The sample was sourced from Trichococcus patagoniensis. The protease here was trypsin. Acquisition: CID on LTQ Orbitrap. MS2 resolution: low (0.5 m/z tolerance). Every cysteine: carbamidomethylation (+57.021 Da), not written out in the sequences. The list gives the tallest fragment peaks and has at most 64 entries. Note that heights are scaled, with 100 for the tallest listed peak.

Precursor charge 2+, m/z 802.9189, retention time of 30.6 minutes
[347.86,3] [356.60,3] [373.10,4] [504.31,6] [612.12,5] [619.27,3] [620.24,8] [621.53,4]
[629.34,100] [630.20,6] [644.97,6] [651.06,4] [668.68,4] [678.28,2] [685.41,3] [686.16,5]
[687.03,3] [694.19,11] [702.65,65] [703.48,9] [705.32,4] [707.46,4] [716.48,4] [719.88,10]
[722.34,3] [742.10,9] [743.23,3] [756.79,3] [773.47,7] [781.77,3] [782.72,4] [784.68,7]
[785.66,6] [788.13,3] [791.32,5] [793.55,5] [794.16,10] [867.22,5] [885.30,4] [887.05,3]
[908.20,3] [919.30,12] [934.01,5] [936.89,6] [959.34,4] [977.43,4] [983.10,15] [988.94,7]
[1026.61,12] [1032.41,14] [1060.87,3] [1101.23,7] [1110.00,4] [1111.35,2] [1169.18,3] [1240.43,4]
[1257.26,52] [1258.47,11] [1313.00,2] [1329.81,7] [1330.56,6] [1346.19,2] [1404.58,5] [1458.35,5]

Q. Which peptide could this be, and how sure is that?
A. SLFPQLQATDNDKK
Match confidence: near certain, 99%

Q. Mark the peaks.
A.
y3-17: 373.10
y4: 504.31
y5: 619.27
y11-18^2: 620.24
y11^2: 629.34
b6: 686.16
y12-18^2 or y12-17^2: 694.19
y12^2: 702.65
y6: 719.88
y7: 791.32
b8-18: 867.22
b8: 885.30
y8: 919.30
y9: 1032.41
y11-17: 1240.43
y11: 1257.26
y12: 1404.58